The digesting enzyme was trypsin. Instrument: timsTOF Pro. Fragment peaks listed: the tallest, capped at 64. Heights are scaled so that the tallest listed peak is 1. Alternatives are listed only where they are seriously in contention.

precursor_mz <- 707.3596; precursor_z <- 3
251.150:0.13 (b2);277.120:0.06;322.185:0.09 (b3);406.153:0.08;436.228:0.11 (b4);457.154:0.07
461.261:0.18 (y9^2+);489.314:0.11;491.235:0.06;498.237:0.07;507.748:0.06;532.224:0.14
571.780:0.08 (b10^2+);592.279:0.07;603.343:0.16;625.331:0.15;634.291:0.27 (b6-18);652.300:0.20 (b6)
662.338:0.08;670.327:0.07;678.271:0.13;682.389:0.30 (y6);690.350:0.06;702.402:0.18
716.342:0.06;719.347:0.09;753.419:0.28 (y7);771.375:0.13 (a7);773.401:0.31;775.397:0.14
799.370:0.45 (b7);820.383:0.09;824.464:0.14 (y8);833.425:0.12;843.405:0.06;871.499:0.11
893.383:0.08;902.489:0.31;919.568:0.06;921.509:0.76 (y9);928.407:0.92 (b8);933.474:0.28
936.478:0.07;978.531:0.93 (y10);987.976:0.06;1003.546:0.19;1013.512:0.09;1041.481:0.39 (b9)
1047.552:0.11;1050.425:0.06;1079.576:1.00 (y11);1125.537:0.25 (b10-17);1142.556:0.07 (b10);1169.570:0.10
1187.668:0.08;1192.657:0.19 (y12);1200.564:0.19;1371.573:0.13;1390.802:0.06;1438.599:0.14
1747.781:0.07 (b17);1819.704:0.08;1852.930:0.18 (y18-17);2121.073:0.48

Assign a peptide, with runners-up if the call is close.
  LHANSEFEITGPAAGHDLLK, firm, 99%

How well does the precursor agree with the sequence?
We calculate m/z 707.3639, so the error is -6.1 ppm.

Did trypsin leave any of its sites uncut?
No.

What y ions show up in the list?
y6, y7, y8, y9, y10, y11 and y12.

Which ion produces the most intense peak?
You are looking at y11 at m/z 1079.576, which corresponds to the last 11 residues (TGPAAGHDLLK), charge 1+.